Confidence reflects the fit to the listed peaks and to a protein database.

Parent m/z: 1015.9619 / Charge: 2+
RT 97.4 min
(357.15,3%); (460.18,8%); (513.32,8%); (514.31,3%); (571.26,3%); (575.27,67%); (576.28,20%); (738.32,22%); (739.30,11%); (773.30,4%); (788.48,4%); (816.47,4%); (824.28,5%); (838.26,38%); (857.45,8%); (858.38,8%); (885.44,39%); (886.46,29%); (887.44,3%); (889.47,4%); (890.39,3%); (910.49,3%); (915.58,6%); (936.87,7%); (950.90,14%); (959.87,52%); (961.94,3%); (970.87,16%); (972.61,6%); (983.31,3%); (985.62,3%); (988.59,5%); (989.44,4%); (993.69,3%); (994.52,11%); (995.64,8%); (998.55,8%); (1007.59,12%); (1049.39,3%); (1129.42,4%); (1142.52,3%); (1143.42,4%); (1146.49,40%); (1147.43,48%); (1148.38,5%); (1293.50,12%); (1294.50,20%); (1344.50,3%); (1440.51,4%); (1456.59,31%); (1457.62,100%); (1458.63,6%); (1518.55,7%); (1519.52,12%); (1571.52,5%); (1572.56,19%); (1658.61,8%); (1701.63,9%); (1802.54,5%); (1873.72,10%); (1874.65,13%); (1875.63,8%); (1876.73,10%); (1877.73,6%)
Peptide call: [TMT6plex]-TEDYFPC[Carbamidomethyl]C[Carbamidomethyl]SERPQL
Probability: 99%
Close rivals: none found
Mass error: +0.8 ppm; Share of listed intensity explained: 41%; Cleavages seen: 9 of 13; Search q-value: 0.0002; Protein match: Biogenesis of lysosome-related organelles complex 1 subunit 4 (BLOC1S4, Q9NUP1); Residues: 204-217; Taxon: Homo sapiens; Order taken from the database: T1-E2, C8-E10, P12-Q13
Assigned peaks: 357.15 = y3 | 460.18 = b2 | 513.32 = y4 | 514.31 = y4 M+1 | 575.27 = b3 | 576.28 = b3 M+1 | 738.32 = b4 | 739.30 = b4 M+1 | 838.26 = b11(2+) | 857.45 = a5 | 885.44 = b5 | 889.47 = y7 | 950.90 = b13(2+) | 1049.39 = y8 | 1129.42 = y9-NH3 | 1142.52 = b7 | 1146.49 = y9 | 1293.50 = y10 | 1456.59 = y11 | 1518.55 = b10 | 1571.52 = y12

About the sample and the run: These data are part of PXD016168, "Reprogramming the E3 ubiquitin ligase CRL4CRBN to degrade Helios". Sample species: Homo sapiens. Digestion of the proteins employed trypsin. The fragmentation method was CID, and the measurements were made on Orbitrap Fusion Lumos. Fragment m/z values are accurate only to about 0.5.